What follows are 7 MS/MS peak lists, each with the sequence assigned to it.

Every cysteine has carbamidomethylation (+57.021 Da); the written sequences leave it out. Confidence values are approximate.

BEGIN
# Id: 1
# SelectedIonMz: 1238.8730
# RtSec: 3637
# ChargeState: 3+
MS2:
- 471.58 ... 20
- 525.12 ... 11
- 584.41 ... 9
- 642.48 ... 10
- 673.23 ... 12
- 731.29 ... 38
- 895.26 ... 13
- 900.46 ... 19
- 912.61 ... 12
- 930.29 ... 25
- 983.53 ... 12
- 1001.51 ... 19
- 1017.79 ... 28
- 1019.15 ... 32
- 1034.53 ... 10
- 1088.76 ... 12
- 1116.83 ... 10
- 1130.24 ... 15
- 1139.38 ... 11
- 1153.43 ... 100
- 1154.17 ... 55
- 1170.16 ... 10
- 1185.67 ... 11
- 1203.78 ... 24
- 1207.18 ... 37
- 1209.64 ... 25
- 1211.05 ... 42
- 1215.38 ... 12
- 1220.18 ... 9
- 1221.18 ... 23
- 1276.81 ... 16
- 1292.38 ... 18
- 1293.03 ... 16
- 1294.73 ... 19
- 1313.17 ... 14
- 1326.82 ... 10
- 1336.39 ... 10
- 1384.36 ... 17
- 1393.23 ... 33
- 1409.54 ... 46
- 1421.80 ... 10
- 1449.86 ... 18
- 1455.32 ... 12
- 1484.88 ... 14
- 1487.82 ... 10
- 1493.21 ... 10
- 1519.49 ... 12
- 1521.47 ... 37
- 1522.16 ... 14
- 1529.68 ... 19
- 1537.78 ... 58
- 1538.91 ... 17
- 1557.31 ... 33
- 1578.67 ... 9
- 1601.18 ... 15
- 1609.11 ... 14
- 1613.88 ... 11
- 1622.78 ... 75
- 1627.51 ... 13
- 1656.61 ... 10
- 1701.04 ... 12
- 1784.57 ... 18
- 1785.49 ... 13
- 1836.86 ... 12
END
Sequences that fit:
* WDNWAGSINSYDPGDGSCASNPCWYNVGLPNLK | probable
PTMs: only the fixed ones
Calculated monoisotopic mass: 3713.5940 Da
Taxon: Verticillium longisporum
Order not fixed by the main ion series: W1-W4, P13-D15, G16-N21, P22-C23, Y25-V27, G28-L29, P30-K33
Interpreted peaks: 1153.43 y21++, 1622.78 b29++, 1537.78 b27++, 1409.54 b12+, 1211.05 y22++, 731.29 y12++, 1521.47 y28++, 1557.31 y29++, 1393.23 y25++, 1019.15 y18++, 1017.79 y9+, 1203.78 y10+, 471.58 y4+, 1294.73 b11+, 1449.86 y26++, 1384.36 y25-H2O++, 1293.03 y23++, 1276.81 b11-H2O+, 673.23 b5+, 1613.88 b29-H2O++, 1493.21 y27++, 1336.39 y24++, 584.41 y5+ or b4-H2O+

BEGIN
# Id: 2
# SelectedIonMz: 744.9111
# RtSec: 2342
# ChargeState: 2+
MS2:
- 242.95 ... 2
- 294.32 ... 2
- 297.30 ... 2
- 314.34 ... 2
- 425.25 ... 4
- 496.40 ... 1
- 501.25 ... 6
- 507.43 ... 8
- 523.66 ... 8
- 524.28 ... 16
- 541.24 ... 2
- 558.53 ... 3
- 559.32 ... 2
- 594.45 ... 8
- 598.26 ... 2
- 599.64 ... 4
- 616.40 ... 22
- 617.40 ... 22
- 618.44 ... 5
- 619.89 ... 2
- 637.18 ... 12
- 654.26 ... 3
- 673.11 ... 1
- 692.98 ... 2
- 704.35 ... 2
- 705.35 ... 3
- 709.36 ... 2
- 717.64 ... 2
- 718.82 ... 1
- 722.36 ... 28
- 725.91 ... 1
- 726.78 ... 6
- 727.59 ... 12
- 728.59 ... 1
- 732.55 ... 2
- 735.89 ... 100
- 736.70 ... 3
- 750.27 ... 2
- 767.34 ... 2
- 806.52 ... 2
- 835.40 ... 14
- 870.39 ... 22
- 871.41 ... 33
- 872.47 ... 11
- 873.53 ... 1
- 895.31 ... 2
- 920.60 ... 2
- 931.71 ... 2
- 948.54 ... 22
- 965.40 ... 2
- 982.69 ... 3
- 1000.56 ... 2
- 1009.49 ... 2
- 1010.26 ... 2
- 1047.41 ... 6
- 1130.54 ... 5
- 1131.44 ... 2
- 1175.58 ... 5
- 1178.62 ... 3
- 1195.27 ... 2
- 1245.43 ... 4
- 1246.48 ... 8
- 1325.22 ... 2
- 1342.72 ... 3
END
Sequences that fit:
* QNAQVLIQSNVFK | secure
PTMs: none
Calculated monoisotopic mass: 1487.8096 Da
Order not fixed by the main ion series: Q1-N2, N10-V11, F12-K13
Interpreted peaks: 735.89 p-H2O++, 722.36 y6+, 948.54 y8+, 524.28 b5-NH3+ or y9++, 835.40 y7+, 637.18 b6-NH3+, 1246.48 y11+, 507.43 y4+, 594.45 y5+, 1047.41 y9+, 1175.58 y10+, 425.25 b4-NH3+, 1178.62 b11-NH3+, 654.26 b6+, 705.35 y6-NH3+, 982.69 b9+, 965.40 b9-NH3+, 541.24 b5+, 294.32 y2+, 242.95 b2+, 895.31 b8+

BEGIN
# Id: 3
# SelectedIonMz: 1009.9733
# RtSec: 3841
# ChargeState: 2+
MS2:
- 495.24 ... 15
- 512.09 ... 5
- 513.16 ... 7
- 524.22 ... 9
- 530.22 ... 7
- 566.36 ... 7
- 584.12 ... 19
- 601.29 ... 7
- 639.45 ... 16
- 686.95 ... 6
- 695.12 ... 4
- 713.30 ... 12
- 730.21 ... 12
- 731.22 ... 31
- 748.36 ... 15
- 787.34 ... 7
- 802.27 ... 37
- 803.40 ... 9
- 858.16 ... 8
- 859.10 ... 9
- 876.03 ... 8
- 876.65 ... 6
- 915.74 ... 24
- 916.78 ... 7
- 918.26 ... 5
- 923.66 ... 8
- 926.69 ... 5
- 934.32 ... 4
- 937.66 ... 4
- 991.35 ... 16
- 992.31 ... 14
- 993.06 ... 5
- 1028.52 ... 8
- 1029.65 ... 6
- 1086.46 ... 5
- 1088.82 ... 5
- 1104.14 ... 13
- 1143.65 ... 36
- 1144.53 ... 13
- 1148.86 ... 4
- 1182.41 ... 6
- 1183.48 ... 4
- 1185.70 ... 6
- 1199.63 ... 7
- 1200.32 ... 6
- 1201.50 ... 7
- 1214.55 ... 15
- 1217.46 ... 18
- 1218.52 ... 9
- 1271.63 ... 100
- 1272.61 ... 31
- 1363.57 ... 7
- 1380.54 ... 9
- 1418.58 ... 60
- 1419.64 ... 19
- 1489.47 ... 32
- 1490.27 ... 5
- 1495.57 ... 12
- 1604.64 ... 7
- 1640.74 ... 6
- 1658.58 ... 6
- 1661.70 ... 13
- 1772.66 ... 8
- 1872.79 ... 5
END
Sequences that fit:
* GDNAGDAFGADLLYDYLTK | secure
PTMs: none
Calculated monoisotopic mass: 2017.9269 Da
Order not fixed by the main ion series: G1-A4, L17-T18
Interpreted peaks: 1271.63 y11+, 1418.58 y12+, 802.27 y6+, 1143.65 y9+, 1489.47 y13+, 731.22 b8-NH3+, 1272.61 y11+ M+1, 584.12 b7-NH3+, 1419.64 y12+ M+1, 1217.46 b13+, 639.45 y5+, 991.35 b11+, 1214.55 y10+, 748.36 b8+, 1144.53 y9+ M+1, 1661.70 y15+, 1495.57 b15+, 730.21 b8-H2O+, 1380.54 b14+, 1218.52 b13+ M+1, 803.40 y6+ M+1, 859.10 b10-NH3+, 524.22 y4+, 858.16 b10-H2O+ or y16-H2O++, 1028.52 y8+, 1363.57 b14-NH3+, 601.29 b7+, 1604.64 y14+, 787.34 b9-H2O+, 1199.63 b13-H2O+, 530.22 b6+, 513.16 b6-NH3+, 1658.58 b16+, 1640.74 b16-H2O+, 1029.65 y8+ M+1, 1200.32 b13-NH3+, 1490.27 y13+ M+1, 1872.79 b18+, 1086.46 b12-H2O+, 512.09 b6-H2O+

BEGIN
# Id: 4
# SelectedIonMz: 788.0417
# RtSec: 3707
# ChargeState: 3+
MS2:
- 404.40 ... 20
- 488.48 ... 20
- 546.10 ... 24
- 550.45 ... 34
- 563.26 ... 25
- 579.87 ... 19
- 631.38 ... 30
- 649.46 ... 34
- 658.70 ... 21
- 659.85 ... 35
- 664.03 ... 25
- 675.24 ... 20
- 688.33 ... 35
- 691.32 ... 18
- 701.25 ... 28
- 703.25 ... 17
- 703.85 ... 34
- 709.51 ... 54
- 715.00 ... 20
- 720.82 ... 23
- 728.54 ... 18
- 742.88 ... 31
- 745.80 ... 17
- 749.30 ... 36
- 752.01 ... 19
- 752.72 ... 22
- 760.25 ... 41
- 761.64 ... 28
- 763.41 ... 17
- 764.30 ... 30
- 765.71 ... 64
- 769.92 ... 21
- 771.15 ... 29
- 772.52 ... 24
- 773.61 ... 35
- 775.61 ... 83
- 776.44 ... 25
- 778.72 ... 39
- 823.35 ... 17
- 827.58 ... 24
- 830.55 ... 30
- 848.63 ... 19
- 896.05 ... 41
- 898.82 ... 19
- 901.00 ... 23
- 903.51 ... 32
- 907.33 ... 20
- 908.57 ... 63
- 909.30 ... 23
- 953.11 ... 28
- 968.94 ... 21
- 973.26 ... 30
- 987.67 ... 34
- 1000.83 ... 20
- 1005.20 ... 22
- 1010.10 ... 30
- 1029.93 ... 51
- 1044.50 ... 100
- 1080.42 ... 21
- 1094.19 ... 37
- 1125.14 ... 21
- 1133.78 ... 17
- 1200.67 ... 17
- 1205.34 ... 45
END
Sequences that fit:
* TADYVVENLEALGDYYEIER | probable
PTMs: none
Calculated monoisotopic mass: 2361.1012 Da
Order not fixed by the main ion series: T1-V5, E7-L12, D14-Y15, E17-R20
Interpreted peaks: 1044.50 y8+, 709.51 y5+, 688.33 b13++, 659.85 b12++, 649.46 b6+, 550.45 b5+, 987.67 y7+, 631.38 b6-H2O+, 827.58 b15++, 909.30 b16++, 907.33 y15++

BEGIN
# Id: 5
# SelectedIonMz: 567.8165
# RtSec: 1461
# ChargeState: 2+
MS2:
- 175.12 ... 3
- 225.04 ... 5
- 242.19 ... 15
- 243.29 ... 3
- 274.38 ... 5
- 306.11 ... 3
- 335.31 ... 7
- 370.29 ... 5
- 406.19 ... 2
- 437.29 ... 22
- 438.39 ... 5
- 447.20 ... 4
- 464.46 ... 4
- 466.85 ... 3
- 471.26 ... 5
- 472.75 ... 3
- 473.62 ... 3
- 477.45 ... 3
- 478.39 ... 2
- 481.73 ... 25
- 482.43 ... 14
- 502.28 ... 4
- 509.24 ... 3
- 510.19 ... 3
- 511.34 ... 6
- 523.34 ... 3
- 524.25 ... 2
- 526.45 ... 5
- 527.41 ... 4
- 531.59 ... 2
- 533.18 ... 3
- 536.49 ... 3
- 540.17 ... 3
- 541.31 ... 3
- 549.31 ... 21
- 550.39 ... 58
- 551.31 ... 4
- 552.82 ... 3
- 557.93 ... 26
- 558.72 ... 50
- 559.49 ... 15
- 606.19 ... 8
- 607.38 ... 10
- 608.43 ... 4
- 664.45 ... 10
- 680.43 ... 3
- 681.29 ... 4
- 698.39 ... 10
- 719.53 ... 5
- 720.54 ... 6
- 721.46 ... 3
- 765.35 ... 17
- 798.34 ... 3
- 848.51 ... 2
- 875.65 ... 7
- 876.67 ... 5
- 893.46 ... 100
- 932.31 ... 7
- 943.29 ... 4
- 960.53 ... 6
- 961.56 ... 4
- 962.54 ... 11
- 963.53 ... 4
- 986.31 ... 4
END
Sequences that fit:
* LQQTNIYVR | secure
PTMs: none
Calculated monoisotopic mass: 1133.6193 Da
Order not fixed by the main ion series: Y7-V8
Interpreted peaks: 893.46 y7+, 550.39 y4+, 558.72 p-H2O++, 437.29 y3+, 765.35 y6+, 242.19 b2+, 664.45 y5+, 698.39 b6+, 511.34 y8++, 960.53 b8+, 438.39 y3+ M+1, 370.29 b3+, 471.26 b4+, 681.29 b6-NH3+, 551.31 y4+ M+1, 961.56 b8+ M+1, 680.43 b6-H2O+, 175.12 y1+

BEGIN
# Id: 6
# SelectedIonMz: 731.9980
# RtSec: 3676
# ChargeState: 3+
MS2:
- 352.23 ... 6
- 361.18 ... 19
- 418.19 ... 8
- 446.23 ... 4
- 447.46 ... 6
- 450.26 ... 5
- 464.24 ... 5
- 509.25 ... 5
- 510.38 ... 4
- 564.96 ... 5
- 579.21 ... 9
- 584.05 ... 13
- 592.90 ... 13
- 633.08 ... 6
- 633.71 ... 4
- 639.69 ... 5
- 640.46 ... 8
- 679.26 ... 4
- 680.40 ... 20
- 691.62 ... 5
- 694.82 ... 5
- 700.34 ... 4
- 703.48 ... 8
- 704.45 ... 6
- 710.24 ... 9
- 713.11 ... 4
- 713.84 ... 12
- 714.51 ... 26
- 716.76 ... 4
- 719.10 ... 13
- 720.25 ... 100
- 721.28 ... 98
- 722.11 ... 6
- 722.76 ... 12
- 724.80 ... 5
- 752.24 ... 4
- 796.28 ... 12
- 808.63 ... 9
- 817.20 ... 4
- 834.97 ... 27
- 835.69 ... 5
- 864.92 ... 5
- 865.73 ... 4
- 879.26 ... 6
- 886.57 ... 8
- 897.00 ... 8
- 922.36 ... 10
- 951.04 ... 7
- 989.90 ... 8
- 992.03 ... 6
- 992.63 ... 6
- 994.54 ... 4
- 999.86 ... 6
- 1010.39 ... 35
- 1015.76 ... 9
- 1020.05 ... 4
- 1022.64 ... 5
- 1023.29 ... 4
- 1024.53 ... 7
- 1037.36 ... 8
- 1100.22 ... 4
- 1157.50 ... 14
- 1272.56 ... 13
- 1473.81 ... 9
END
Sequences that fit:
* TPTFWYTLFDSNPDNTM[Oxidation]K | secure
PTMs: oxidation on M17
Calculated monoisotopic mass: 2192.9725 Da
Order not fixed by the main ion series: T1-Y6, T7-L8, P13-D14, N15-T16
Interpreted peaks: 721.28 y6+, 1010.39 b8+, 680.40 b11++, 361.18 y6++, 1157.50 b9+, 592.90 y10++, 1272.56 b10+, 796.28 b6+, 922.36 y8+, 579.21 b9++, 640.46 y11-H2O++, 989.90 y16-NH3++ or y16-H2O++, 1037.36 y9+, 418.19 y7++, 951.04 b16++, 1024.53 b17++, 722.11 y6+ M+1, 879.26 b7-H2O+, 509.25 y4+, 817.20 y7-H2O+

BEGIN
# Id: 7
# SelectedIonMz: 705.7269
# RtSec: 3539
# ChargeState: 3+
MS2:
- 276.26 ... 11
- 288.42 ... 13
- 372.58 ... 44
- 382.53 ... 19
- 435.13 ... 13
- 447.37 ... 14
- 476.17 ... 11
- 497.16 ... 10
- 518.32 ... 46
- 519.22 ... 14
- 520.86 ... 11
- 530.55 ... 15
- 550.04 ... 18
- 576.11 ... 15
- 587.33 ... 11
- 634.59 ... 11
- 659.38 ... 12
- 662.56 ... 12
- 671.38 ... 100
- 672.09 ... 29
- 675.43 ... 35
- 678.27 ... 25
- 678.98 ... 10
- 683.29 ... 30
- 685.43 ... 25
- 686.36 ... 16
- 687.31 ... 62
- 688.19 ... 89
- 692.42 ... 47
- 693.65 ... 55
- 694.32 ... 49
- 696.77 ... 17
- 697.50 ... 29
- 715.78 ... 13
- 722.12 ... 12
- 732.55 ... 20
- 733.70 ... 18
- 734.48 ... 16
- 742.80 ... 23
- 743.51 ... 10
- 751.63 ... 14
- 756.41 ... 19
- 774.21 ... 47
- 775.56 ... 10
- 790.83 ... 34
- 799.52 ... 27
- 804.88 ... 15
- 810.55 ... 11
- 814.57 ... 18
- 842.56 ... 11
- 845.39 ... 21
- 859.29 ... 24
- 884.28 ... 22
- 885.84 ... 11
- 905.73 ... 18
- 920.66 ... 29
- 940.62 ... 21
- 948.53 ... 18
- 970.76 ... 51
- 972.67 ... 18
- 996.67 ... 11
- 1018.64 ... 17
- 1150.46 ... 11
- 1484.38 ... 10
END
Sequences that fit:
* TTQTGSVVPALNTLTLELTR | secure
PTMs: none
Calculated monoisotopic mass: 2114.1583 Da
Order not fixed by the main ion series: T1-T4, G5-V7, P9-A10, L11-T13, E17-L18
Interpreted peaks: 671.38 y12++, 970.76 b19++, 692.42 b14++, 774.21 b8+, 518.32 y4+, 675.43 b7+, 790.83 b16-H2O++, 683.29 b14-H2O++, 920.66 b18++, 799.52 b16++, 742.80 b15++, 845.39 y7+, 732.55 y6+, 756.41 b8-H2O+, 519.22 y4+ M+1, 662.56 y12-H2O++, 587.33 y10++, 276.26 y2+, 842.56 y16++

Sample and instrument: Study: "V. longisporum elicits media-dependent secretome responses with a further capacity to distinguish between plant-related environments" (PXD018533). Species sampled: Verticillium longisporum. Conditions of this sample: strain: Vl43; material: culture supernatant (exoproteome); medium: simulated xylem medium; time: 4 days in test medium after 4 days pre-culture. Proteolytic enzyme: trypsin. Acquisition: CID on LTQ Orbitrap Velos. Low-resolution MS/MS; allow 0.5 m/z on fragment masses.